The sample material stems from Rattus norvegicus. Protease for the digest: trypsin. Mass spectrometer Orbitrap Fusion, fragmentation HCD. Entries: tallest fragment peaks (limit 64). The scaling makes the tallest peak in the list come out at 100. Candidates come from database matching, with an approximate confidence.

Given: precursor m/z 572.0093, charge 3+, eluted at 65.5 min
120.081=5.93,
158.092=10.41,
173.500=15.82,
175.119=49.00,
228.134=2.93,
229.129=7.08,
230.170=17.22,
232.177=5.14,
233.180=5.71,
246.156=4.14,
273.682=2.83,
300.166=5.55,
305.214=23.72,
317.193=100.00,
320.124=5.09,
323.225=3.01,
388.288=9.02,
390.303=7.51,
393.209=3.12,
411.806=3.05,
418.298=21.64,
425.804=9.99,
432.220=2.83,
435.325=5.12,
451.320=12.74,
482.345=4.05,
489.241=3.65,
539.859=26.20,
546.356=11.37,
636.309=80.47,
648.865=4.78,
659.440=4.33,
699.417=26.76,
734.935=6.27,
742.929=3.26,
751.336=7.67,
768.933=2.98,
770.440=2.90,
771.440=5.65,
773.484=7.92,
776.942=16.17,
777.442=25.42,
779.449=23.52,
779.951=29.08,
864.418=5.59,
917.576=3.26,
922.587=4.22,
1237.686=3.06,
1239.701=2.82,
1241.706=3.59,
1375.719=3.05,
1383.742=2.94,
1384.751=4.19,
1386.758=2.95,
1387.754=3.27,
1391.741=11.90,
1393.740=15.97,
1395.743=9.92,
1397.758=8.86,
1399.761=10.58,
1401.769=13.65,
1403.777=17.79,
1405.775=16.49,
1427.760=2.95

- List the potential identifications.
  (tmtpro)-LK(tmtpro)IDFGDAAR 99%

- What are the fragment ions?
  175.119 (y1), 246.156 (y2), 317.193 (y3), 432.220 (y4), 489.241 (y5), 636.309 (y6), 751.336 (y7), 864.418 (y8), 648.865 (y9^2), 418.298 (b1), 425.804 (b2^2), 482.345 (b3^2), 539.859 (b4^2), 699.417 (b7^2), 734.935 (b8^2), 158.092 (y1-NH3), 229.129 (y2-NH3), 300.166 (y3-NH3), 390.303 (a1), 320.124 (DFG internal), 120.081 (Imm-F), 305.214 (cleaved tag)

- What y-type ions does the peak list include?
  y1, y2, y3, y4, y5, y6, y7, y8 and y9.